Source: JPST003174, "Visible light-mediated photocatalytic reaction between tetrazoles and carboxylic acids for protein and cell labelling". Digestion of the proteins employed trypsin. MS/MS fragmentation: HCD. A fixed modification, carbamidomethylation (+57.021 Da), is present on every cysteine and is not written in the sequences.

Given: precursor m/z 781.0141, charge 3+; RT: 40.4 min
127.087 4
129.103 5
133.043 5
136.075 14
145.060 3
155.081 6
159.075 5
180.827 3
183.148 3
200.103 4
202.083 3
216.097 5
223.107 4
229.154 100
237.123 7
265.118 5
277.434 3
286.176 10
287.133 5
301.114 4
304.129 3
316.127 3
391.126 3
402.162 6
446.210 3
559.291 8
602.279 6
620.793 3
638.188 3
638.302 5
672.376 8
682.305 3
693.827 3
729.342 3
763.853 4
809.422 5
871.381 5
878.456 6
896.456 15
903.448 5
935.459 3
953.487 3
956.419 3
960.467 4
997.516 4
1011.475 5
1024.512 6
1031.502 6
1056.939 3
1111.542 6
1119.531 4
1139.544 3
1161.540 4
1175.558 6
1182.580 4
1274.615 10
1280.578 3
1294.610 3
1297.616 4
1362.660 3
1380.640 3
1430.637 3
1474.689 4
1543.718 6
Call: IKDAMICAGASGVSSCMGDSGGPL
Conf.: strong, 90%
Theoretical neutral mass: 2340.0218 Da; Precursor mass error: -0.6 ppm; Intensity explained: 54%; Backbone bonds with an ion: 11 of 23; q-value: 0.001
Labelled peaks:
* 127.087 = int GP-CO
* 133.043 = imm. C(cam)
* 145.060 = int SG
* 155.081 = int GP
* 159.075 = int AS
* 200.103 = int AGA
* 202.083 = int SGG
* 216.097 = int GAS
* 229.154 = y2
* 286.176 = y3
* 287.133 = int AGAS
* 391.126 = int MGDS
* 446.210 = int KDAM
* 559.291 = b5
* 602.279 = y7
* 672.376 = b6
* 903.448 = b8
* 956.419 = b19^2
* 960.467 = b9
* 1031.502 = b10
* 1056.939 = b22^2
* 1175.558 = b12
* 1274.615 = b13